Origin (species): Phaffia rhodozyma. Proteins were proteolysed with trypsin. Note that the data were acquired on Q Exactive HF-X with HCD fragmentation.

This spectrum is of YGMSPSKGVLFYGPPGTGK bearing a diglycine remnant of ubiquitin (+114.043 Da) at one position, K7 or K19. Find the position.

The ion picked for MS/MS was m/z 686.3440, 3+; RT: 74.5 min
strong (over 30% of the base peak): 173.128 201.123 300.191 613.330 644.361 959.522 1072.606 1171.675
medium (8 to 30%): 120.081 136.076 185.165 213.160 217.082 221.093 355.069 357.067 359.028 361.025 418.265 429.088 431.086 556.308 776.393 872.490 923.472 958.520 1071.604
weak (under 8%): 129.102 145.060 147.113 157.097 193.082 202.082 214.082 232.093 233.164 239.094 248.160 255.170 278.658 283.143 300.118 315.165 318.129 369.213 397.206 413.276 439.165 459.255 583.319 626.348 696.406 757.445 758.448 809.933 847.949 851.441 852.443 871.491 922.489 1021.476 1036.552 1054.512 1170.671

Site: K7. Peptide: YGMSPSK[GG]GVLFYGPPGTGK. Agreement with y6 at 556.308, y7 at 613.330 and y8 at 776.393 is found for K7 but not for K19.

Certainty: 99%
Fragment matches:
  120.081 imm. F
  129.102 y1-H2O
  136.076 imm. Y
  147.113 y1
  221.093 b2
  278.658 y6²⁺
  439.165 b4
  459.255 y5
  556.308 y6
  613.330 y7
  776.393 y8
  809.933 y15²⁺
  1021.476 b9
  1036.552 y10
Probable co-eluting peptide: TVVISNIPEGLTK, 2+, precursor 685.90. Ions: b2 201.123, y2 248.160, b3 300.191, b4 413.276, y4 418.265, y6 644.361, y7 757.445, y8 871.491, y9 958.520, y10 1071.604, y11 1170.671